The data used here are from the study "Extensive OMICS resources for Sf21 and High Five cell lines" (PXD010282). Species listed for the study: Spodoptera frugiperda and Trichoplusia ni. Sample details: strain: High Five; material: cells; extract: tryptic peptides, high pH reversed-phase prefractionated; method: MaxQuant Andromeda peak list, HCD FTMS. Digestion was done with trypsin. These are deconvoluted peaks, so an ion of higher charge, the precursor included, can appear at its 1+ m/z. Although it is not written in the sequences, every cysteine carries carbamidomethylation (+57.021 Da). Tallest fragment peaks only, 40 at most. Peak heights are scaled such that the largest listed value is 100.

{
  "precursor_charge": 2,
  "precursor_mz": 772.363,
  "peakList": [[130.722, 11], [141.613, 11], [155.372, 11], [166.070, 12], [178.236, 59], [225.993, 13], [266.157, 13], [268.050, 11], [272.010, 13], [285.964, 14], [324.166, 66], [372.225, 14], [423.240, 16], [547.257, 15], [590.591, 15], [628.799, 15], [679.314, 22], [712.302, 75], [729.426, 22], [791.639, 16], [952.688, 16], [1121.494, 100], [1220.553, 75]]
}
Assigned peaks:
- y(9)+, 1121.494
- y(10)+, 1220.553
- y(11)++, 679.314
- b(3)+, 324.166
- b(4)+, 423.240
- b(6)+, 712.302
Ranking:
1. VSHVECVTQEEAR: fairly confident
Mods: only the fixed ones
Formula: C62H102N20O24S
Calculated monoisotopic mass: 1542.7097 Da
Explained intensity: 56%
Precursor neutral mass: 1542.711 Da